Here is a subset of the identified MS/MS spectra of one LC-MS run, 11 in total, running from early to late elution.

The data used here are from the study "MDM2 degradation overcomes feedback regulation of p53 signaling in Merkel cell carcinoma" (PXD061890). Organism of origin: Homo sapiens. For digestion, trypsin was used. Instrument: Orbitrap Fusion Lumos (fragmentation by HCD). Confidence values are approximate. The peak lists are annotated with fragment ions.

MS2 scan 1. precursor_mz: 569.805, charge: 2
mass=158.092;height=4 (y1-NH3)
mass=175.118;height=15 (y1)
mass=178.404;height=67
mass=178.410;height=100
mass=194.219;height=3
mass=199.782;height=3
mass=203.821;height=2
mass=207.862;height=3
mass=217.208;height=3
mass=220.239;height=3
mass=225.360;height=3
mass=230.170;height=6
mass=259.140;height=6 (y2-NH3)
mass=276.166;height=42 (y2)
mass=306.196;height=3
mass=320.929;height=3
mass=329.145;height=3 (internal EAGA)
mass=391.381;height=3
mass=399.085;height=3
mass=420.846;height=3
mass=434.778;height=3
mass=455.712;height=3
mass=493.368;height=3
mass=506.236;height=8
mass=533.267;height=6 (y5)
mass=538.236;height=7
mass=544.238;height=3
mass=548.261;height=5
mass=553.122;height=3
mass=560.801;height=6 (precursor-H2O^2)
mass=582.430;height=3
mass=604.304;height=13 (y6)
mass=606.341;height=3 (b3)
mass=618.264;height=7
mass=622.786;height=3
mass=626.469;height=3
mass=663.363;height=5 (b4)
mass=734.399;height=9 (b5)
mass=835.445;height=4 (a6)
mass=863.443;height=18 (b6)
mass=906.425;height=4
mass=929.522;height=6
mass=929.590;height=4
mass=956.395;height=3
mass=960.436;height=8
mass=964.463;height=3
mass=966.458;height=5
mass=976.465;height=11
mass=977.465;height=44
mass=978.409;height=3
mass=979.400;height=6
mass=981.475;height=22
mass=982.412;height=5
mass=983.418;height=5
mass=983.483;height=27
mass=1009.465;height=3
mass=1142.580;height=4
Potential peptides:
1) (tmtpro)-TEAGAETR (firm)
Explained intensity: 24%

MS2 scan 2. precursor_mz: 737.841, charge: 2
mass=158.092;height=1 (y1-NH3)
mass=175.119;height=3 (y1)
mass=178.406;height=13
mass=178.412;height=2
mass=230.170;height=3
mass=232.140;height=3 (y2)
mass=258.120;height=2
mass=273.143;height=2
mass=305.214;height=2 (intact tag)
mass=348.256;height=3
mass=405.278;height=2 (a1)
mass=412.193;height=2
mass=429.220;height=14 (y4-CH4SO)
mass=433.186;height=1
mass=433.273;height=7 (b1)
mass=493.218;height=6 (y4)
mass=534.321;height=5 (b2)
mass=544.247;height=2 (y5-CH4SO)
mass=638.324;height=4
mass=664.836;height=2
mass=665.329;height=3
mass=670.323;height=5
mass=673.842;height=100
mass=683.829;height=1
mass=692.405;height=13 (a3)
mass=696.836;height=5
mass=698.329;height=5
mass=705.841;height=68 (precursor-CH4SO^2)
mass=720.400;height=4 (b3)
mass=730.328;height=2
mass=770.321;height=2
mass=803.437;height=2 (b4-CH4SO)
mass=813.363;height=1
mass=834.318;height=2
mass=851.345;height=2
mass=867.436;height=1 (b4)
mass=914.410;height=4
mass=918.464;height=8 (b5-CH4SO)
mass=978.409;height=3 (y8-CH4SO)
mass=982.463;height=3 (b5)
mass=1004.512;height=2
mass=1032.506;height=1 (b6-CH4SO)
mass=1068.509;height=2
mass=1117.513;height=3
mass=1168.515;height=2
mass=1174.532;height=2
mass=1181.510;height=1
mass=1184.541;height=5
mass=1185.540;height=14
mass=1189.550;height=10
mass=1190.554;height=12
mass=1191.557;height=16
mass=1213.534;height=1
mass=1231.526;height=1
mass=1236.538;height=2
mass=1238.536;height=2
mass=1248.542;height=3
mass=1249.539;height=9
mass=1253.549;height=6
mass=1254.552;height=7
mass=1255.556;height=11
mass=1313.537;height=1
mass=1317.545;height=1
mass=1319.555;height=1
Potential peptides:
1) (tmtpro)-QTWM(ox)DNM(ox)GR (good)
Explained intensity: 34%

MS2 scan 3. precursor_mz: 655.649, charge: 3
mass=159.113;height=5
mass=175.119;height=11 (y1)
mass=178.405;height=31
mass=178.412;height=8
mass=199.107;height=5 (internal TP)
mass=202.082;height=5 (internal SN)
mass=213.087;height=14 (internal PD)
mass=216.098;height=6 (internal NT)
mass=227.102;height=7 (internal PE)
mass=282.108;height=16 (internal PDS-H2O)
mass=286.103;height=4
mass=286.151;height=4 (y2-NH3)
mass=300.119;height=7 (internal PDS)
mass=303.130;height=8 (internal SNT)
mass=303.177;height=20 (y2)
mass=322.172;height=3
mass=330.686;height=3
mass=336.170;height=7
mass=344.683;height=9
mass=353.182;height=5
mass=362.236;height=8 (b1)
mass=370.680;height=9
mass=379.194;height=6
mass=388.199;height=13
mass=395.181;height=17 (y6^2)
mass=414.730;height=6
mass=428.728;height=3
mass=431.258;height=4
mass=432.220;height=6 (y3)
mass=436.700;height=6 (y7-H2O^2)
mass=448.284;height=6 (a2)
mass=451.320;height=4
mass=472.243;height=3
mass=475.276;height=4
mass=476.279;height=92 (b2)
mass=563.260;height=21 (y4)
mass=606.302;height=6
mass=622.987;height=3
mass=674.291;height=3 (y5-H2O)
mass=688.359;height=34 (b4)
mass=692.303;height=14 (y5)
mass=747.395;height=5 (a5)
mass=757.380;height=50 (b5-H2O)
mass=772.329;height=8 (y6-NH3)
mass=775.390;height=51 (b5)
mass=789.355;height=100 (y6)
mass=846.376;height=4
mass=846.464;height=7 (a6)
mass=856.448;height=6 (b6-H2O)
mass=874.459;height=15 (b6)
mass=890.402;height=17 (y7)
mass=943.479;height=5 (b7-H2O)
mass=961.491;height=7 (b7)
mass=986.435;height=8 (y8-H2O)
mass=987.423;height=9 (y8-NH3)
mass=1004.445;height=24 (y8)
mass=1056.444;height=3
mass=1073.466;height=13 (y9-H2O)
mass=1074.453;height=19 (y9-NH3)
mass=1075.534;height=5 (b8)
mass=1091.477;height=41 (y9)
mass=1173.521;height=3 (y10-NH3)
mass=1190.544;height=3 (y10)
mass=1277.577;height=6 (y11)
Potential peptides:
1) (tmtpro)-GNPDSVSNTPEMEQR (firm)
Explained intensity: 83%

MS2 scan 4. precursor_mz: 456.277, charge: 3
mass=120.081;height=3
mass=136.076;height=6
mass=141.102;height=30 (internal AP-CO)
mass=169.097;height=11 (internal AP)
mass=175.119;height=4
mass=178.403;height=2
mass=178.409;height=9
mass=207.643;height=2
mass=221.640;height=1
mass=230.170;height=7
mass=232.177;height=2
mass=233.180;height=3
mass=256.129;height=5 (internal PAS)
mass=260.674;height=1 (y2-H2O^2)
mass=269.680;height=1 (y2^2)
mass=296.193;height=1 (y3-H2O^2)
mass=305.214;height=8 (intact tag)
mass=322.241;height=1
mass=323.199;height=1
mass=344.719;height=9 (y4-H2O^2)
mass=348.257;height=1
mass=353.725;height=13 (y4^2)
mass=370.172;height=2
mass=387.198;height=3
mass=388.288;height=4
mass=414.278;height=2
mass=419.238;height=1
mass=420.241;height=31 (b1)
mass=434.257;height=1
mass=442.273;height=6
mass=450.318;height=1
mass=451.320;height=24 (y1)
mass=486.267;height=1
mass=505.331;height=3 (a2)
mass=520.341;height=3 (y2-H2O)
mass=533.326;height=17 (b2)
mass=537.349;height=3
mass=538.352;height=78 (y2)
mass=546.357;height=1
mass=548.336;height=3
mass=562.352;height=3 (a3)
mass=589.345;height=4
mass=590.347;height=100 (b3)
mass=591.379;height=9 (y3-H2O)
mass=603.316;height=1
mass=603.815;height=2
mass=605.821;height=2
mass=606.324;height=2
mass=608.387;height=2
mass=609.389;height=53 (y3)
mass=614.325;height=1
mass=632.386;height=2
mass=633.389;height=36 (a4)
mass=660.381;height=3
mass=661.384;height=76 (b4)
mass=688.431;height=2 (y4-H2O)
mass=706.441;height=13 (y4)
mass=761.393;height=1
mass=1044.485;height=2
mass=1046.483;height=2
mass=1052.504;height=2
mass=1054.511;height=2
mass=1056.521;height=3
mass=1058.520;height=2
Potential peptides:
1) (tmtpro)-DLGAPASK(tmtpro) (firm)
Explained intensity: 84%

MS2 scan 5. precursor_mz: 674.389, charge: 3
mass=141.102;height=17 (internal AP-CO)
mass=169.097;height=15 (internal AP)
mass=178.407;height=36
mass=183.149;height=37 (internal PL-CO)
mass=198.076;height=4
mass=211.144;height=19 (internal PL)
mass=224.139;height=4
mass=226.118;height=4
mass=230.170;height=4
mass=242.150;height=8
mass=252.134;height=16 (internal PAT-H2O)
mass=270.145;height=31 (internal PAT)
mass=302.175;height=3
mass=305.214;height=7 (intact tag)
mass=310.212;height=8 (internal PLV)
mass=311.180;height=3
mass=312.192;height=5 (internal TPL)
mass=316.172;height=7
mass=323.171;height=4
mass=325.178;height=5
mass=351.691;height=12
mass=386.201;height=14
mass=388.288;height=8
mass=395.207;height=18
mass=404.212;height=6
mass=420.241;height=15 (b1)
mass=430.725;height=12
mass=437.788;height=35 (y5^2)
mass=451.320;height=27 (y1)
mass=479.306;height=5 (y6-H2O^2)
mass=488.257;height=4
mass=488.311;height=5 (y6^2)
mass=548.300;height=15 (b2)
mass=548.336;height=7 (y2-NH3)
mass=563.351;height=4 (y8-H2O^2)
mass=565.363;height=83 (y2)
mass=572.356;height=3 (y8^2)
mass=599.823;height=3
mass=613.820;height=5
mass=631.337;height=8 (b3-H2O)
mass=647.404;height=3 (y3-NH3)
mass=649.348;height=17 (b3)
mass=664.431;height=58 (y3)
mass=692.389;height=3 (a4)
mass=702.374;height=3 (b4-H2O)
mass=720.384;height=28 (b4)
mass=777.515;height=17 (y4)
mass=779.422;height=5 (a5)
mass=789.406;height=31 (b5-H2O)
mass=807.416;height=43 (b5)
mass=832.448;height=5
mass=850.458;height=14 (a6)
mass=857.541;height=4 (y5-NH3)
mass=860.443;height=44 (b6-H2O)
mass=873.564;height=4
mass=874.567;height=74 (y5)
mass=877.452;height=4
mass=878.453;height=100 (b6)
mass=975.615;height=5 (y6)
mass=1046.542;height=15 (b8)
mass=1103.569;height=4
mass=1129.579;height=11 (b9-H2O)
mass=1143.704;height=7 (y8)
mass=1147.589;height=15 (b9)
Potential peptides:
1) (tmtpro)-DQTASAPATPLVNK(tmtpro) (firm)
Explained intensity: 83%

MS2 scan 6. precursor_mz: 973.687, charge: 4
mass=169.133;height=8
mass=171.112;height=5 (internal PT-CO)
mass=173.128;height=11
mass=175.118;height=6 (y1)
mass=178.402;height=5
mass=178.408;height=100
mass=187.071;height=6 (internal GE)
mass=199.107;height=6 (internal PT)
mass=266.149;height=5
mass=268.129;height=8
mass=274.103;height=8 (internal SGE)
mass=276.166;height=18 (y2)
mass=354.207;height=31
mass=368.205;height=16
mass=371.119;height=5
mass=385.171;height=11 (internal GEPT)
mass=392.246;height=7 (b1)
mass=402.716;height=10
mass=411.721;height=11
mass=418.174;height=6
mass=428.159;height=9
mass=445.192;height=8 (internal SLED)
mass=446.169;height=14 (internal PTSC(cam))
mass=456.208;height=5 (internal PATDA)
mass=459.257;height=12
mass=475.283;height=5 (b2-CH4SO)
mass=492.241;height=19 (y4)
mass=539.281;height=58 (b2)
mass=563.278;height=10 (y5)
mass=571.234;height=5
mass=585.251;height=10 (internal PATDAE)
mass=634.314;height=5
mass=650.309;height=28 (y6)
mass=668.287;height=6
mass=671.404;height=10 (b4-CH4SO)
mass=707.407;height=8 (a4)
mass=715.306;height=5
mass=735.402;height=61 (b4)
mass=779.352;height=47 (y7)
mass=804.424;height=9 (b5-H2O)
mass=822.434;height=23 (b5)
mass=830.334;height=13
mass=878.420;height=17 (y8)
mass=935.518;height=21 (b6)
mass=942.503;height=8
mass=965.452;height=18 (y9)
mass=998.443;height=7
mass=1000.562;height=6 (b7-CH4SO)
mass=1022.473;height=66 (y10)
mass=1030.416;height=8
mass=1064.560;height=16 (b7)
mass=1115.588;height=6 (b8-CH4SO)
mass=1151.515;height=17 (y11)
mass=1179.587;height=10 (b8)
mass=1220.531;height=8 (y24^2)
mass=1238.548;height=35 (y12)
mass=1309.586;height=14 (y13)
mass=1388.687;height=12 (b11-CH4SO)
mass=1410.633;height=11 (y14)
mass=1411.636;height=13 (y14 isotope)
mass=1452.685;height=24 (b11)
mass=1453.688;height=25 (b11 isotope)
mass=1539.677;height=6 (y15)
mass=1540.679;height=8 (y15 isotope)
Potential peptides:
1) (tmtpro)-SM(ox)PVSLEDSGEPTSC(cam)PATDAETASEGSVESASETR (firm)
Explained intensity: 71%

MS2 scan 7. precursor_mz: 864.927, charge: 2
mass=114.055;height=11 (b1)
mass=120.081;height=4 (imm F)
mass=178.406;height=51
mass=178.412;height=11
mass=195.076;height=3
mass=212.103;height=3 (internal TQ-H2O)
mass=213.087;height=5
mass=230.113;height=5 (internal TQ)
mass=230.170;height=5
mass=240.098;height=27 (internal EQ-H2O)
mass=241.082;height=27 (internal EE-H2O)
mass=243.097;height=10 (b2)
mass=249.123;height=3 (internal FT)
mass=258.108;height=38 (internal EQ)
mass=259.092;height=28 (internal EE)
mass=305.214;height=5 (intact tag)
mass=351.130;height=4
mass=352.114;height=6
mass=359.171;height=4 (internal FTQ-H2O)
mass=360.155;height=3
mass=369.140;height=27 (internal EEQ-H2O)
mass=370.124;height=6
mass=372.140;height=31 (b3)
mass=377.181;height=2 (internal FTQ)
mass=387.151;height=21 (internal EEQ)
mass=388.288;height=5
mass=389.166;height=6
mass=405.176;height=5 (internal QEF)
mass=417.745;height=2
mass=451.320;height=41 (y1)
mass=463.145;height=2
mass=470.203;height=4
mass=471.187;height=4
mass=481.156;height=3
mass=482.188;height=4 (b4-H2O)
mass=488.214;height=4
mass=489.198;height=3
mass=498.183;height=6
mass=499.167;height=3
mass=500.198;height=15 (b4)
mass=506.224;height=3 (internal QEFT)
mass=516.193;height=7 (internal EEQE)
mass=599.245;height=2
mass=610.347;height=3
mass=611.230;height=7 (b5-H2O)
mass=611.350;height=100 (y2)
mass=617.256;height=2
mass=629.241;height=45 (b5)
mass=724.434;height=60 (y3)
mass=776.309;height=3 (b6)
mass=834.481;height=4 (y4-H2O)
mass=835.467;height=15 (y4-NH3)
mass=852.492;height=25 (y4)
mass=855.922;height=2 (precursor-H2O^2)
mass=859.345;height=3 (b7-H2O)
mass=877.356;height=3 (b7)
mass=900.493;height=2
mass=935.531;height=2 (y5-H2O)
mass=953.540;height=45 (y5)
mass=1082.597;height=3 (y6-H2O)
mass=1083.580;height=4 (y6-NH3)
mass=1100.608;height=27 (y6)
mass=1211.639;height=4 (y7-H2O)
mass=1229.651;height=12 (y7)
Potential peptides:
1) (ac)-AEEQEFTQLC(cam)K(tmtpro) (firm)
Explained intensity: 82%

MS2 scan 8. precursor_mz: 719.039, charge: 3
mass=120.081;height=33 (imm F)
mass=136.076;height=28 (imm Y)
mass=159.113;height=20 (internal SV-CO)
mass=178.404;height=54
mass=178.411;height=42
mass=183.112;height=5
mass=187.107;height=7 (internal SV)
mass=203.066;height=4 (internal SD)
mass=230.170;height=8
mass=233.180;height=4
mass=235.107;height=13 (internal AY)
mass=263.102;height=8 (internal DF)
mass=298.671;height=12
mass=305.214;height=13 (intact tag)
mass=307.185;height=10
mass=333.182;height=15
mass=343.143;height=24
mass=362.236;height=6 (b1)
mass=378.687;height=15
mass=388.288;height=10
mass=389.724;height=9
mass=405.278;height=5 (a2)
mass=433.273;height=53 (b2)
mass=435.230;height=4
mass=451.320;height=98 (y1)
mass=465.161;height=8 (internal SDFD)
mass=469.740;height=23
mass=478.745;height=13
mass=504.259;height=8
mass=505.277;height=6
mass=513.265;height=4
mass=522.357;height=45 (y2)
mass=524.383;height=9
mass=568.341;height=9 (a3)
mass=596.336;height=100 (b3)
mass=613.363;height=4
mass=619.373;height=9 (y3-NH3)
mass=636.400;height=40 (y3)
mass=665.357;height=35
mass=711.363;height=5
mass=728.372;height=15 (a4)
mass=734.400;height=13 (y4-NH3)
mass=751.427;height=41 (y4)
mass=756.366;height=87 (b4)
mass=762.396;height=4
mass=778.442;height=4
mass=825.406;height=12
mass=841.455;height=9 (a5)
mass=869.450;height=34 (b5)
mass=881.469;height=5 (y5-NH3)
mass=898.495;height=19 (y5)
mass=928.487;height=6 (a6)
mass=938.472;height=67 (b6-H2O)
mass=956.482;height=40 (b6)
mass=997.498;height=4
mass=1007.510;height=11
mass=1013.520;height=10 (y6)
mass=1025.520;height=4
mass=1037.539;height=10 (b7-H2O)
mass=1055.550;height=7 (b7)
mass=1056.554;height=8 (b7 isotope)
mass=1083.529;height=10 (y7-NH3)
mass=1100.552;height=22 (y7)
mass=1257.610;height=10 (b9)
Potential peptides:
1) (tmtpro)-GAYC(cam)LSVSDFDNAK(tmtpro) (firm)
Explained intensity: 72%

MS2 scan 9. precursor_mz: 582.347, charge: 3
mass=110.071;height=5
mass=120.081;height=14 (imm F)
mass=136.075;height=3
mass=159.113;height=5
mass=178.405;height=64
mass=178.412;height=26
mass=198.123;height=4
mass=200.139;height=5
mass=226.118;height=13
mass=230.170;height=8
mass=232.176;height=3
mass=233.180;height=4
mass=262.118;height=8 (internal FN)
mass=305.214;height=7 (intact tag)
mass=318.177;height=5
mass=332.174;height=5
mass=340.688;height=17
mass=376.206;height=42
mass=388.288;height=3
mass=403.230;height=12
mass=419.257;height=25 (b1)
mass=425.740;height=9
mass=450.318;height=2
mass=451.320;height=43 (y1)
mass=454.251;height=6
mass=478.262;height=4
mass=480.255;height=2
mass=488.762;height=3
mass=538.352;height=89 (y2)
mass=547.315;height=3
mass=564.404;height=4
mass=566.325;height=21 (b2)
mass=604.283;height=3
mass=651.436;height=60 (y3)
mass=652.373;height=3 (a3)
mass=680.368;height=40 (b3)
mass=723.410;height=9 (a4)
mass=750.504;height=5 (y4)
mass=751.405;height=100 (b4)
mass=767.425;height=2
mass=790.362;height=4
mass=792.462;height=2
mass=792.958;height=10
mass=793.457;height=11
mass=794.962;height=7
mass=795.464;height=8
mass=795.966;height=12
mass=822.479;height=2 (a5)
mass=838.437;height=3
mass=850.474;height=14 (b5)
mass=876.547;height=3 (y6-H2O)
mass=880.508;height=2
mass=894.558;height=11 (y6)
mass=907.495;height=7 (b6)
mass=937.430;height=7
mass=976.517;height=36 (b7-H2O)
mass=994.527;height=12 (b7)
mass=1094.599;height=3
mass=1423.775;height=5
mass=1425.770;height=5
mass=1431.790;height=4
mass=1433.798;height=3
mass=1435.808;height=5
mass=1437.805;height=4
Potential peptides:
1) (tmtpro)-NFNAVGSVLSK(tmtpro) at M+1 (good)
Explained intensity: 59%

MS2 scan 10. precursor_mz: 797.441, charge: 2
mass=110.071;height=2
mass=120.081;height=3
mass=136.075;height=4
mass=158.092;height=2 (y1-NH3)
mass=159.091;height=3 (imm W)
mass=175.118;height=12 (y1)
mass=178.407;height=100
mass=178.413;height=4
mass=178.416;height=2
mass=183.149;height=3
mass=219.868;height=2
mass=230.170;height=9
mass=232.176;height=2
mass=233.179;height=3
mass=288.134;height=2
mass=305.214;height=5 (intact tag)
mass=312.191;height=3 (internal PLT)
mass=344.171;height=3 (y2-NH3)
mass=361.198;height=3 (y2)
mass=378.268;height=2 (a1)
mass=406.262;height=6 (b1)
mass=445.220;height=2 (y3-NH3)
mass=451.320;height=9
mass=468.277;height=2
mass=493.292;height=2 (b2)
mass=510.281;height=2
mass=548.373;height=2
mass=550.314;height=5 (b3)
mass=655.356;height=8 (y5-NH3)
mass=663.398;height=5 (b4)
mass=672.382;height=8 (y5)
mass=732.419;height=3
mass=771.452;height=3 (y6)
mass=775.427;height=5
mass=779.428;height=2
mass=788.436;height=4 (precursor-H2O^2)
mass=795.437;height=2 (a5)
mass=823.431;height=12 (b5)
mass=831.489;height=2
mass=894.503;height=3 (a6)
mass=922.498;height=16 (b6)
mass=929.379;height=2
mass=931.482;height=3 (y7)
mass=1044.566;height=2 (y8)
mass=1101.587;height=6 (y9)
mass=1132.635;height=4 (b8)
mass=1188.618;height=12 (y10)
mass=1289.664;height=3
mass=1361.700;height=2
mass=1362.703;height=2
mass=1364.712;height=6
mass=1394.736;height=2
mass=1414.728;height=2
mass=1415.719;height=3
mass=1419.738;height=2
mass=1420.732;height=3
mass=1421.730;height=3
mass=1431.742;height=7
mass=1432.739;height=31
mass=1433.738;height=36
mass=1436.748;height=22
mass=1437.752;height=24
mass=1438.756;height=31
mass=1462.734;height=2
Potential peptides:
1) (tmtpro)-TSGLC(cam)VPLTWR (firm)
Explained intensity: 28%

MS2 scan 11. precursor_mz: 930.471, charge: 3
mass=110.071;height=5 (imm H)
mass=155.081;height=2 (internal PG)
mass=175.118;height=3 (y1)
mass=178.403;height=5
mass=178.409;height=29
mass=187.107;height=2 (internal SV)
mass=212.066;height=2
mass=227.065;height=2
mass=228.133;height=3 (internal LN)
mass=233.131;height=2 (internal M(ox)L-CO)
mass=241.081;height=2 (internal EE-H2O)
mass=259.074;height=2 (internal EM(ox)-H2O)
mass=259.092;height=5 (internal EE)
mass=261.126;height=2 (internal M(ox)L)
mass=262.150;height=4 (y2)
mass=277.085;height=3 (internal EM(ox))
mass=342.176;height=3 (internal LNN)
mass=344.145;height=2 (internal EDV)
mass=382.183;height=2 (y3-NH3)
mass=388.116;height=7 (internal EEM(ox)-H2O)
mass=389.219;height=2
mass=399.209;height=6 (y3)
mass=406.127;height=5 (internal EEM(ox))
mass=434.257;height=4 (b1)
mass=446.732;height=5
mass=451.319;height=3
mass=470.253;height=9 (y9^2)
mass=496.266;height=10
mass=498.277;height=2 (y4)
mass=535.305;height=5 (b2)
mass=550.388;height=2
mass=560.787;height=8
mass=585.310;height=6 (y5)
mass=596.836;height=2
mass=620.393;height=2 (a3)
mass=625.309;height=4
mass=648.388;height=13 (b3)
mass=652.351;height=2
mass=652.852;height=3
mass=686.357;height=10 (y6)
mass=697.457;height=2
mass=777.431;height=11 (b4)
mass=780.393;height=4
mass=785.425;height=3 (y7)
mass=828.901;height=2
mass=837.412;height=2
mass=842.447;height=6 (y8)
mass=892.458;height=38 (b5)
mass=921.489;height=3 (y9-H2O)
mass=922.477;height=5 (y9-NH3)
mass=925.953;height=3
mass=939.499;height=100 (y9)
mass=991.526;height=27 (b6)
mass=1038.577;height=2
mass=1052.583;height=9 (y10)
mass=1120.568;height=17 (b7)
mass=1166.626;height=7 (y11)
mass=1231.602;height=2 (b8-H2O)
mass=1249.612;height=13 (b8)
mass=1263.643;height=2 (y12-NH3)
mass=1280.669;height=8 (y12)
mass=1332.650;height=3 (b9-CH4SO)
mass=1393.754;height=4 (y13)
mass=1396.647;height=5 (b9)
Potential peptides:
1) (tmtpro)-ETIEDVEEM(ox)LNNLPGVTSVHSR (firm)
Explained intensity: 80%